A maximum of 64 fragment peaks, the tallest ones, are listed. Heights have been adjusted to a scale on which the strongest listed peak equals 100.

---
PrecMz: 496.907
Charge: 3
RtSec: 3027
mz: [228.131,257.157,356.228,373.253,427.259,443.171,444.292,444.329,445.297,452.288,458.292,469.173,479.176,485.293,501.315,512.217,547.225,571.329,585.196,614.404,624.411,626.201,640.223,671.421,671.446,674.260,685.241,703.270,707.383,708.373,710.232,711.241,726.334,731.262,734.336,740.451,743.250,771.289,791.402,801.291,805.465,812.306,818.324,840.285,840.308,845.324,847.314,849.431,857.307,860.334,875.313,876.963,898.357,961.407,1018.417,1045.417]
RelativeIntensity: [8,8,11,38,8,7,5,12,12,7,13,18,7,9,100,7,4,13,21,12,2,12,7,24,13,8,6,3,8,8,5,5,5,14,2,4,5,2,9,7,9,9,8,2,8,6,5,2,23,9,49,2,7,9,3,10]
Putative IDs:
  SDHQ(deam)DFSGIGAVVR 0.95
Modified residues: deamidation on Q4
Intensity explained: 53%
Cleavages seen: 7 of 13
Precursor neutral mass: 1487.699 Da
Interpreted peaks: y2-NH3 257.157, y3-NH3 356.228, y3 373.253, y4-NH3 427.259, y4 444.292, b4 469.173, internal-Q(deam)DFS 479.176, y5 501.315, y6 614.404, y7 671.421, a6 703.270, b6 731.262, y8-H2O 740.451, b8-H2O 857.307, b8 875.313, b10 1045.417

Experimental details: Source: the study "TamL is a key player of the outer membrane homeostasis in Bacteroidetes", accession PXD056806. Derived from Flavobacterium johnsoniae. Conditions of this sample: medium: CYE medium. The enzyme used for digestion was trypsin. Data acquired on timsTOF Pro.